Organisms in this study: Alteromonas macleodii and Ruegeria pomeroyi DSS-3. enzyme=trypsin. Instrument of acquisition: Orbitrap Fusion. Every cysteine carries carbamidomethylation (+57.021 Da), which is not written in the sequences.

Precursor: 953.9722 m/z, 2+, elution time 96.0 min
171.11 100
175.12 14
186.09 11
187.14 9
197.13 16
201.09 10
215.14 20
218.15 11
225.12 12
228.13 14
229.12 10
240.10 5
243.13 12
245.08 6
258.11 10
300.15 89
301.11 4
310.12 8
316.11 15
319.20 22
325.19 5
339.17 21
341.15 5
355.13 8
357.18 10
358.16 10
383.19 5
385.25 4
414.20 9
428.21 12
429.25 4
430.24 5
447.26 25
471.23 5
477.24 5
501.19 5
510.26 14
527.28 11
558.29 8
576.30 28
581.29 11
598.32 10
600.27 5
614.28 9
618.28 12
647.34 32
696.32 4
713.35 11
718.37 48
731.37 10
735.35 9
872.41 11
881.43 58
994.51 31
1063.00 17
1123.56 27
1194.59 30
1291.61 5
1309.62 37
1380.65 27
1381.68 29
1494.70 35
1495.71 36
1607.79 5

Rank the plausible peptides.
AVELNADAELYAAEQTAK (near certain, 99%)

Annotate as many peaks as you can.
218.15	y2
319.20	y3
447.26	y4
576.30	y5
647.34	y6
718.37	y7
881.43	y8
994.51	y9
1123.56	y10
1194.59	y11
1309.62	y12
1380.65	y13
1494.70	y14
1607.79	y15
171.11	b2
300.15	b3
527.28	b5
598.32	b6
713.35	b7
429.25	y4-H2O
430.24	y4-NH3
558.29	y5-H2O
1291.61	y12-H2O
510.26	b5-NH3
581.29	b6-NH3
696.32	b7-NH3
186.09	int NA
201.09	int AE
215.14	int EL-CO
225.12	int EL-H2O
228.13	int LN
229.12	int VE
240.10	int EQ-H2O
243.13	int EL
258.11	int EQ
301.11	int NAD
316.11	int DAE
339.17	int ELN-H2O
357.18	int ELN
414.20	int LNAD
428.21	int ELNA
1495.71	y14 isotope

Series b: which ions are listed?
b2, b3, b5, b6 and b7.

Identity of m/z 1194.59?
The ion observed at m/z 1194.59 is y11. It represents the last 11 residues (AELYAAEQTAK), charge 1+.